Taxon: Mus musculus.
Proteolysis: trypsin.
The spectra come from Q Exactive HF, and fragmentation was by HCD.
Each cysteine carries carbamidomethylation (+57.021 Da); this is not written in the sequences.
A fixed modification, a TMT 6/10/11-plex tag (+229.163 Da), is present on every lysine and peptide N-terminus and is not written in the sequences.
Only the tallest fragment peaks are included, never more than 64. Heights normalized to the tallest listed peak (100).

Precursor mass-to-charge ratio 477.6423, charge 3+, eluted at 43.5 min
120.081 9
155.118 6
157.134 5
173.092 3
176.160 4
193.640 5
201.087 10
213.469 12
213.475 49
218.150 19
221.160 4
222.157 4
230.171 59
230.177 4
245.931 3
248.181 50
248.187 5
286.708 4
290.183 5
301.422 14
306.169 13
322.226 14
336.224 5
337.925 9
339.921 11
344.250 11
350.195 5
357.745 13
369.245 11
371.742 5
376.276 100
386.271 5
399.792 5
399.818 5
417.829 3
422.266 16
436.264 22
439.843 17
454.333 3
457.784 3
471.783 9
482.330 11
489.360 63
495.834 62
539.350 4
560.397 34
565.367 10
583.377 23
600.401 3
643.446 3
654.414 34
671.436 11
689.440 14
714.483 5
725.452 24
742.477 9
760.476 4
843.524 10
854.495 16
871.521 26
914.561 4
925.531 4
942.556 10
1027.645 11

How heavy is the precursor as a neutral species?
That works out to 1429.905 Da: (m/z − 1.00728) × 3.

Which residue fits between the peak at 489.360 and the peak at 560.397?
That is a gap of 71.037, so it matches alanine (A) (residue mass 71.037).

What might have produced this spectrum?
RITAAEALK, 0.99

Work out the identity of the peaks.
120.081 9 unassigned
155.118 6 unassigned
157.134 5 unassigned
173.092 3 int(TA)
176.160 4 unassigned
193.640 5 b1++
201.087 10 int(AE)
213.469 12 unassigned
213.475 49 unassigned
218.150 19 unassigned
221.160 4 unassigned
222.157 4 unassigned
230.171 59 cleaved tag
230.177 4 unassigned
245.931 3 unassigned
248.181 50 unassigned
248.187 5 unassigned
286.708 4 unassigned
290.183 5 unassigned
301.422 14 unassigned
306.169 13 unassigned
322.226 14 unassigned
336.224 5 b4++
337.925 9 unassigned
339.921 11 unassigned
344.250 11 unassigned
350.195 5 unassigned
357.745 13 unassigned
369.245 11 unassigned
371.742 5 b5++
376.276 100 y1
386.271 5 b1
399.792 5 unassigned
399.818 5 unassigned
417.829 3 unassigned
422.266 16 unassigned
436.264 22 b6++
439.843 17 unassigned
454.333 3 unassigned
457.784 3 y7-H2O++
471.783 9 b7++
482.330 11 b2-NH3
489.360 63 y2
495.834 62 unassigned
539.350 4 unassigned
560.397 34 y3
565.367 10 unassigned
583.377 23 b3-NH3
600.401 3 b3
643.446 3 a4
654.414 34 b4-NH3
671.436 11 b4
689.440 14 y4
714.483 5 a5
725.452 24 b5-NH3
742.477 9 b5
760.476 4 y5
843.524 10 a6
854.495 16 b6-NH3
871.521 26 b6
914.561 4 a7
925.531 4 b7-NH3
942.556 10 b7
1027.645 11 unassigned

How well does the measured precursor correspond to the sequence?
The calculated m/z equals 477.6414; accordingly, the error equals +2.0 ppm.

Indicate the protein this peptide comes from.
Calcium/calmodulin-dependent protein kinase type II subunit alpha (Camk2a, P11798), residues 259 to 267.